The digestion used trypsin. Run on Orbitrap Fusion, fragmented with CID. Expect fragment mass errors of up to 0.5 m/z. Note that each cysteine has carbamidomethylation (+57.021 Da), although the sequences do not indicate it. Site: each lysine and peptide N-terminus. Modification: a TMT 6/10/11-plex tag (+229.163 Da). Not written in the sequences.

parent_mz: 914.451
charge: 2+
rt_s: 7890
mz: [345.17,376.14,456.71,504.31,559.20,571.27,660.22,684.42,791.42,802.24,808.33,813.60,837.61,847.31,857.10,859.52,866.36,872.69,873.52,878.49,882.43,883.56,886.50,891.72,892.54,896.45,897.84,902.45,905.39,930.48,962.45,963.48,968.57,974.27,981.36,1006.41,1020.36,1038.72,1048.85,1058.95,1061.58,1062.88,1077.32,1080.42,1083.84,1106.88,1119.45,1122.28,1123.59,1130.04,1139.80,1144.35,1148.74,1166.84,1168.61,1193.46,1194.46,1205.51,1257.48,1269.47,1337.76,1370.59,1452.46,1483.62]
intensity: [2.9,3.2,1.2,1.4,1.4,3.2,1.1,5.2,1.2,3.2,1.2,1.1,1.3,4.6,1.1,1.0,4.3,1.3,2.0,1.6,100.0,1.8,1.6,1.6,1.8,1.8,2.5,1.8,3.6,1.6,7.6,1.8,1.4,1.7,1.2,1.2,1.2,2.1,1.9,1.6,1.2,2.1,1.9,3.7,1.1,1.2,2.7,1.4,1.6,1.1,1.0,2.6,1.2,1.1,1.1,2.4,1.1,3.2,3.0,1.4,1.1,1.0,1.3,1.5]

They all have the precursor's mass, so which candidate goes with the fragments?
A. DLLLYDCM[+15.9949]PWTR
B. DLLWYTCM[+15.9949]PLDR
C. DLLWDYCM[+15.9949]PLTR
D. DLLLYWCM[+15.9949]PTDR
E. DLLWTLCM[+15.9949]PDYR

(A)
Matching b and y ions: 14 for A, 5 for B, 6 for C, 10 for D and 6 for E.

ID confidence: 99%
Ions assigned:
- b1, 345.17
- b3, 571.27
- b4, 684.42
- b5, 847.31
- y6, 866.36
- p-H2O 2+, 905.39
- b6, 962.45
- b6 M+1, 963.48
- y8, 1144.35
- y9, 1257.48